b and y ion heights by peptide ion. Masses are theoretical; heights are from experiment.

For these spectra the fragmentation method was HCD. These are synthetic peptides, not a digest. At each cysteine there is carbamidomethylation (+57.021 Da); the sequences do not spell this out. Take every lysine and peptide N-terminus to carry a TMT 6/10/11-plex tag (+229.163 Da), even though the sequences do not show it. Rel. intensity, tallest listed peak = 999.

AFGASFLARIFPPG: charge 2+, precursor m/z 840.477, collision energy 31
173.0921|240 (y2)
270.1448|999 (y3)
301.2073|559 (b1)
417.2133|110 (y4)
448.2757|180 (b2)
505.2972|130 (b3)
575.8322|400 (b9++)
576.3343|300 (b4)
632.3742|220 (b10++)
663.3663|100 (b5)
705.9084|979 (b11++)
754.4348|460 (b12++)
802.9612|120 (b13++)
810.4348|100 (b6)
1017.5880|90 (y9)
1104.6200|130 (y10)
1232.6786|210 (y12)
1379.7471|360 (y13)
1410.8096|400 (b11)

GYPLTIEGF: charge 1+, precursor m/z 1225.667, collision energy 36
166.0863|30 (y1)
223.1077|10 (y2)
287.1917|519 (b1)
352.1503|20 (y3)
450.2550|999 (b2)
547.3077|200 (b3)
660.3918|430 (b4)
761.4395|470 (b5)
776.4189|10 (y7)
874.5236|100 (b6)
1003.5662|80 (b7)
1060.5876|30 (b8)

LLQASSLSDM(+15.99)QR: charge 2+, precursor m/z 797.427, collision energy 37
175.1190|360 (y1)
303.1775|160 (y2)
343.2543|999 (b1)
450.2129|240 (y3)
456.3383|619 (b2)
565.2399|10 (y4)
584.3969|569 (b3)
652.2719|20 (y5)
655.4340|320 (b4)
742.4661|250 (b5)
829.4981|290 (b6)
852.3880|30 (y7)
939.4200|50 (y8)
942.5822|160 (b7)
1010.4572|50 (y9)
1029.6141|130 (b8)
1138.5157|50 (y10)
1144.6411|440 (b9)
1251.5997|70 (y11)
1291.6765|10 (b10)
1419.7351|20 (b11)

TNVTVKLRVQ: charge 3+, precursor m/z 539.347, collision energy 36
147.0764|999 (y1)
246.1448|200 (y2)
331.2179|155 (b1)
445.2608|599 (b2)
486.3318|111 (y6++)
536.8557|178 (y7++)
544.3292|511 (b3)
551.3552|733 (b6++)
586.3898|222 (y8++)
607.8973|422 (b7++)
643.4113|377 (y9++)
645.3769|266 (b4)
744.4453|222 (b5)
872.5879|155 (y5)
971.6563|133 (y6)
1072.7040|311 (y7)

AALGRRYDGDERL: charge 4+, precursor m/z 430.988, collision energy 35
132.1019|10 (y1)
285.5222|110 (b6+++)
288.2030|110 (y2)
301.2073|280 (b1)
339.8767|20 (b7+++)
372.2444|819 (b2)
378.2190|999 (b8+++)
397.2262|60 (b9+++)
412.8742|20 (y10+++)
417.2456|569 (y3)
427.7797|60 (b6++)
435.5685|709 (b10+++)
474.2479|20 (y12+++)
478.5827|100 (b11+++)
485.3285|40 (b3)
532.2725|70 (y4)
589.2940|350 (y5)
590.2969|90 (y9++)
652.8491|30 (b10++)
704.3210|30 (y6)
717.3704|20 (b11++)
867.3843|20 (y7)

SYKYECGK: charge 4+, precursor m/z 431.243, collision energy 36
217.1522|20 (y2++)
297.1676|50 (y3++)
376.2757|270 (y1)
419.2654|999 (b3++)
433.2972|559 (y2)
480.2656|90 (b2)
500.7970|240 (b4++)
565.3184|160 (b5++)
593.3278|490 (y3)
621.8495|30 (y6++)
722.3704|130 (y4)
885.4338|20 (y5)

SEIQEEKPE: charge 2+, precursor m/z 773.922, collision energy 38
245.1132|260 (y2)
317.2022|260 (b1)
446.2448|699 (b2)
559.3289|350 (b3)
602.3711|320 (y3)
651.8689|999 (b7++)
687.3875|290 (b4)
700.3953|100 (b8++)
731.4137|210 (y4)
816.4301|470 (b5)
860.4563|130 (y5)
945.4727|380 (b6)
988.5148|120 (y6)
1101.5989|170 (y7)

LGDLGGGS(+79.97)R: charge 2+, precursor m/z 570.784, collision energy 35
175.1190|390 (y1)
343.2543|160 (b1)
400.2757|50 (b2)
515.3027|999 (b3)
628.3867|80 (b4)
685.4082|120 (b5)
742.4297|120 (b6)
799.4511|40 (b7)

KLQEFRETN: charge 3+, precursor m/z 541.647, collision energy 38
133.0608|360 (y1)
234.1084|120 (y2)
294.2177|430 (b1++)
350.7597|260 (b2++)
398.1852|30 (y6++)
414.7890|490 (b3++)
479.3103|999 (b4++)
519.2521|20 (y4)
552.8445|360 (b5++)
587.4281|60 (b1)
666.3206|220 (y5)
795.3632|60 (y6)
923.4218|60 (y7)
1036.5059|90 (y8)

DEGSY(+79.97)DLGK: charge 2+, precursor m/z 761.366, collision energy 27
345.1971|919 (b1)
376.2757|220 (y1)
433.2972|360 (y2)
474.2397|779 (b2)
531.2612|150 (b3)
546.3813|999 (y3)
618.2932|70 (b4)
661.4082|80 (y4)
904.4379|40 (y5)
976.3499|519 (b6)
991.4699|50 (y6)
1048.4913|300 (y7)
1089.4340|100 (b7)
1146.4553|60 (b8)
1177.5339|100 (y8)

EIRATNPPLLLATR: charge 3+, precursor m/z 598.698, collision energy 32
175.1190|999 (y1)
440.7844|999 (y8++)
457.7665|999 (b6++)
611.3613|999 (b9++)
667.9033|999 (b10++)
724.4454|500 (b11++)
783.5087|500 (y7)
880.5615|500 (y8)

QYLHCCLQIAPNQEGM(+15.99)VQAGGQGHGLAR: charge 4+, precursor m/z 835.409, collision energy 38
175.1190|120 (y1)
246.1561|70 (y2)
277.1639|30 (y5++)
305.6746|20 (y6++)
358.2288|70 (b1)
386.2212|130 (b4++)
398.2146|10 (y8++)
416.2616|170 (y4)
426.7254|50 (y9++)
462.2439|50 (y10++)
466.2365|200 (b5++)
521.2921|140 (b2)
546.2518|420 (b6++)
553.3205|70 (y5)
575.8074|20 (y12++)
602.7939|380 (b7++)
608.2919|20 (y18+++)
610.3420|140 (y6)
634.3762|250 (b3)
666.8232|999 (b8++)
677.8359|20 (y14++)
723.3652|370 (b9++)
738.4006|40 (y7)
758.8837|430 (b10++)
771.4351|200 (b4)
795.4220|80 (y8)
806.3865|10 (y16++)
807.4101|10 (b11++)
852.4435|350 (y9)
864.4316|50 (b12++)
911.9343|30 (y18++)
923.4806|370 (y10)
928.4609|20 (b13++)
931.4658|50 (b5)
947.4528|10 (y19++)
1021.4929|30 (b15++)
1051.5392|250 (y11)
1091.4963|20 (b6)
1150.6075|110 (y12)
1204.5804|30 (b7)
1332.6390|40 (b8)
1354.6644|20 (y14)
1445.7231|40 (b9)
1516.7603|50 (b10)

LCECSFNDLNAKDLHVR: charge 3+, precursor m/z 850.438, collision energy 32
175.1190|539 (y1)
274.1874|110 (y2)
343.2543|360 (b1)
411.2463|150 (y3)
498.8112|20 (y6++)
503.2849|220 (b2)
524.3303|999 (y4)
534.3298|50 (y7++)
591.3513|30 (y8++)
632.3275|270 (b3)
639.3573|130 (y5)
647.8933|330 (y9++)
705.4067|40 (y10++)
792.3582|210 (b4)
879.3902|230 (b5)
955.9789|20 (b12++)
959.4938|30 (y14++)
1013.4924|280 (b13++)
1026.4586|100 (b6)
1067.6523|60 (y7)
1070.0344|50 (b14++)
1104.0304|40 (y16++)
1140.5016|50 (b7)
1181.6952|90 (y8)
1188.0980|70 (b16++)
1255.5284|340 (b8)
1294.7793|70 (y9)
1368.6125|40 (b9)
1409.8063|40 (y10)
1482.6555|50 (b10)
1523.8491|50 (y11)
1553.6926|30 (b11)